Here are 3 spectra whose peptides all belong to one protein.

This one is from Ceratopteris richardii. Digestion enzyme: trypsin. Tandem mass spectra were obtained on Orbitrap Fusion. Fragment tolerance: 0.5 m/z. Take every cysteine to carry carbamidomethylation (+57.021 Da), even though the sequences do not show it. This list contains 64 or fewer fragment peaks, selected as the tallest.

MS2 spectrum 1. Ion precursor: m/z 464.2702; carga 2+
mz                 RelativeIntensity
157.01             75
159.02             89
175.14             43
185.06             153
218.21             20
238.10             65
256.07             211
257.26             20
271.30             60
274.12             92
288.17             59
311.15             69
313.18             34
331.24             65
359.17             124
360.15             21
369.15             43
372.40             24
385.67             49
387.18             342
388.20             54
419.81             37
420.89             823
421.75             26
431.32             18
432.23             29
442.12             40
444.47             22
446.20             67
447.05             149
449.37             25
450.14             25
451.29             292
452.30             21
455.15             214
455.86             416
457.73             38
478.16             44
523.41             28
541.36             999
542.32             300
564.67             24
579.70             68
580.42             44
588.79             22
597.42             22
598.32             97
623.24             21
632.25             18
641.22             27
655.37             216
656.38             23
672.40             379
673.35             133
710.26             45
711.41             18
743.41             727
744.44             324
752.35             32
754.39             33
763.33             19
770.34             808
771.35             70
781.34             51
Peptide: SPAMPILAK - 99%
Peaks accounted for:
157.01: a2
185.06: b2
218.21: y2
238.10: b3-H2O
256.07: b3
313.18: y3-H2O
331.24: y3
359.17: a4
369.15: b4-H2O
387.18: b4
388.20: b4 M+1
420.89: y8 2+
455.15: precursor-H2O 2+
541.36: y5
542.32: y5 M+1
597.42: b6
655.37: y6-NH3
656.38: y6-NH3 M+1
672.40: y6
673.35: y6 M+1
743.41: y7
744.44: y7 M+1
763.33: b8-H2O
781.34: b8

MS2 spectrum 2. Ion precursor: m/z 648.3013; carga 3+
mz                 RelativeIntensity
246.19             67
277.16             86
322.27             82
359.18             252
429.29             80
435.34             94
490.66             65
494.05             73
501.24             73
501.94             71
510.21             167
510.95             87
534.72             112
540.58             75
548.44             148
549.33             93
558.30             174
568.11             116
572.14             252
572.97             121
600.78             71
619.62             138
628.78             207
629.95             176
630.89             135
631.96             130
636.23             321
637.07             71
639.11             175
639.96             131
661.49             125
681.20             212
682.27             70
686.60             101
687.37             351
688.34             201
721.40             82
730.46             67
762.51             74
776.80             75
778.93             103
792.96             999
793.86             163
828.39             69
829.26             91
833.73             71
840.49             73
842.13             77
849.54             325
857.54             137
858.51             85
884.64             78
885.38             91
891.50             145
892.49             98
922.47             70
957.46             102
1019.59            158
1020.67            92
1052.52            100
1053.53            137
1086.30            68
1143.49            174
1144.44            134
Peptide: ASM[Oxidation]DM[Oxidation]IFEEGLDNVIAR - 99%
Peaks accounted for:
246.19: y2
359.18: y3
429.29: y8 2+
494.05: y9 2+
534.72: b9-H2O 2+
558.30: y10 2+
568.11: b5
572.14: y5 or b10 2+
628.78: b11 2+
681.20: b6
682.27: b6 M+1
686.60: b12 2+
687.37: y6
792.96: b14 2+
828.39: b7
849.54: b15 2+
857.54: y8
858.51: y8 M+1
885.38: b16 2+
957.46: b8
1086.30: b9
1143.49: b10
1144.44: b10 M+1

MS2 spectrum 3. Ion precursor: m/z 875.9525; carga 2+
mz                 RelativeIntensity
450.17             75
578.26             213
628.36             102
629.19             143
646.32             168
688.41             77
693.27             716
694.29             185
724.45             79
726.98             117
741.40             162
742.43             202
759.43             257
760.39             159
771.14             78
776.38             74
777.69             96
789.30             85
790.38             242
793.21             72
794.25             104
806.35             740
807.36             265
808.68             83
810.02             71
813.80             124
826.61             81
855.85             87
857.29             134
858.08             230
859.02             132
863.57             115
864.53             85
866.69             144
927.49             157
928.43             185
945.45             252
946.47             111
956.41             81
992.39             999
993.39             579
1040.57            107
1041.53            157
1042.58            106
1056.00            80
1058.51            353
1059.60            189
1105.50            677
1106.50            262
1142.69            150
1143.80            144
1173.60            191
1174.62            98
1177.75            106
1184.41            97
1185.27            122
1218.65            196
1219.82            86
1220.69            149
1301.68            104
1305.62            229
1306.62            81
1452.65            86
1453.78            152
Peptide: LGQFSLLWIDQM[Oxidation]QR - 99%
Peaks accounted for:
450.17: y3
578.26: y4
628.36: b6-H2O
646.32: b6
693.27: y5
694.29: y5 M+1
726.98: y11 2+
741.40: b7-H2O
742.43: b7-NH3
759.43: b7
760.39: b7 M+1
789.30: y6-NH3
806.35: y6
807.36: y6 M+1
927.49: b8-H2O
928.43: b8-NH3
945.45: b8
946.47: b8 M+1
992.39: y7
993.39: y7 M+1
1040.57: b9-H2O
1041.53: b9-NH3
1042.58: b9-NH3 M+1
1058.51: b9
1059.60: b9 M+1
1105.50: y8
1106.50: y8 M+1
1173.60: b10
1174.62: b10 M+1
1218.65: y9
1219.82: y9 M+1
1301.68: b11
1305.62: y10
1306.62: y10 M+1
1452.65: y11

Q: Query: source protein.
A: alanine--glyoxylate transaminase (KP509_09G093100, A0A8T2U6I7).

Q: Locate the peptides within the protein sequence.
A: SPAMPILAK (37-45), LGQFSLLWIDQMQR (92-105), ASMDMIFEEGLDNVIAR (261-277).

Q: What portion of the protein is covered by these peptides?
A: They cover 10% of the protein, 40 of its 401 residues.